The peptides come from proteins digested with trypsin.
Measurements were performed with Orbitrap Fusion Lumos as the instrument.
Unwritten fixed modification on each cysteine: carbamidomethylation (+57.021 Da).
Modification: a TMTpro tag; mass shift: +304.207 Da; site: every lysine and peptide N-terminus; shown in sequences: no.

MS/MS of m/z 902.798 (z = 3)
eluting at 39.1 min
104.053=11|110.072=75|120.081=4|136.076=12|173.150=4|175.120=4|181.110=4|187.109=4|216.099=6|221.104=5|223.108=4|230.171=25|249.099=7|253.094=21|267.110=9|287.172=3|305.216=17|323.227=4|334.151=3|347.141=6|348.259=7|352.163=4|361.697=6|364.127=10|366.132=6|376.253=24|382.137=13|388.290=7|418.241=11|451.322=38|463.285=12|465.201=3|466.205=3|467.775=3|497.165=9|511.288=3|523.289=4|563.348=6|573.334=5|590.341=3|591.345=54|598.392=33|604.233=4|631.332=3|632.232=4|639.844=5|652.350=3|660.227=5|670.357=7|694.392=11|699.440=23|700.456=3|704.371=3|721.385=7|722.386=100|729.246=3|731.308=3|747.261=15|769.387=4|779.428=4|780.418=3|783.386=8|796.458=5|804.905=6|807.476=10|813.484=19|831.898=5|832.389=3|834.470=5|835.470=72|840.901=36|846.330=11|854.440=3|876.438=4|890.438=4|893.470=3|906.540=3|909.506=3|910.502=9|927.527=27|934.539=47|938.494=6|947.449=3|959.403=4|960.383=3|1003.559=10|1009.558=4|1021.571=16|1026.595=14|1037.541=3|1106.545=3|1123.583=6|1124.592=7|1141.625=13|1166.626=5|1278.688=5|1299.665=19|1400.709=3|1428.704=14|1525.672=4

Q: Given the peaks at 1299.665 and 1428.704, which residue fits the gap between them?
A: The gap is 129.039, which matches glutamate (E), residue mass 129.043.

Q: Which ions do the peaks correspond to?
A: 451.322: y1 +K | 598.392: y2 +F | 699.440: y3 +T | 813.484: y4 +N | 927.527: y5 +N | 1026.595: y6 +V | 1141.625: y7 +D | 1278.688: y8 +H | 639.844: y8^2 | 704.371: y9^2 +E | 376.253: b1 +A | 463.285: b2 +S | 591.345: b3 +Q | 722.386: b4 +M | 835.470: b5 +I | 934.539: b6 +V | 1021.571: b7 +S | 1299.665: b9 +YD | 1428.704: b10 +E | 783.386: b11^2 +H | 840.901: b12^2 +D | 890.438: b13^2 +V | 947.449: b14^2 +N | 796.458: y4-17 | 910.502: y5-17 | 1124.592: y7-17 | 631.332: y8-17^2 | 573.334: b3-18 | 1003.559: b7-18 | 1166.626: b8-18 | 831.898: b12-18^2 | 832.389: b12-17^2 | 348.259: a1 | 563.348: a3 | 694.392: a4 | 807.476: a5 | 906.540: a6 | 1400.709: a10 | 187.109: int VS | 216.099: int SQ | 249.099: int EH-18 | 253.094: int HD | 267.110: int EH | 347.141: int SQM | 352.163: int HDV | 364.127: int DEH-18 | 366.132: int SYD | 382.137: int DEH | 465.201: int VSYD | 466.205: int HDVN | 497.165: int DEHD | 104.053: M immonium | 110.072: H immonium | 120.081: F immonium | 136.076: Y immonium | 305.216: intact tag

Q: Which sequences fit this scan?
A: ASQMIVSYDEHDVNNTFK
Certainty: 99%
Other candidates: nothing close

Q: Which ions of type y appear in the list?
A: y1, y2, y3, y4, y5, y6, y7, y8 and y9.

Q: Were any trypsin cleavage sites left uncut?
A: No, none.

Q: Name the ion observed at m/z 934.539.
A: Peak at m/z 934.539, assigned b6: the first 6 residues (ASQMIV), charge 1+.